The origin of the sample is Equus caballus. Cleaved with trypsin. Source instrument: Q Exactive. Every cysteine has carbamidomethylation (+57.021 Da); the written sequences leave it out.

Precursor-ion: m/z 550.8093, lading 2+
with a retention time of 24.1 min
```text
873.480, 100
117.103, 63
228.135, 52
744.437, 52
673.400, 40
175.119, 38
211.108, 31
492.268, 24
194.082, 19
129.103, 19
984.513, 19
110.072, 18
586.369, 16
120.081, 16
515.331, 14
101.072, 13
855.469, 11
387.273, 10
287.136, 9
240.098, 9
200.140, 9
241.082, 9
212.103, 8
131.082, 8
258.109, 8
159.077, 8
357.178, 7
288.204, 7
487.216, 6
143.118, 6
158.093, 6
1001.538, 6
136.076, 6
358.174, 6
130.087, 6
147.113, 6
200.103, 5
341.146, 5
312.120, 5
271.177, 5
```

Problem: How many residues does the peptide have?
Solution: 10 amino acid residues.

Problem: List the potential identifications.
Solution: VQEASAQVLR (prob. 99%)

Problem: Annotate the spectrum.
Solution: 175.119 y1+, 288.204 y2+, 387.273 y3+, 515.331 y4+, 586.369 y5+, 673.400 y6+, 744.437 y7+, 873.480 y8+, 1001.538 y9+, 228.135 b2+, 357.178 b3+, 158.093 y1-NH3+, 271.177 y2-NH3+, 855.469 y8-H2O+, 984.513 y9-NH3+, 492.268 y9-H2O++, 211.108 b2-NH3+, 200.140 a2+, 131.082 int AS-CO, 159.077 int AS, 200.103 int AQ, 240.098 int QE-H2O, 258.109 int QE, 287.136 int SAQ, 358.174 int ASAQ, 101.072 Q immonium

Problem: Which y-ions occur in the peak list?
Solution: y1, y2, y3, y4, y5, y6, y7, y8 and y9.

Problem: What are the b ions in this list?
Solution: b2 and b3.

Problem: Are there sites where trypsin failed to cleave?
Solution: None present.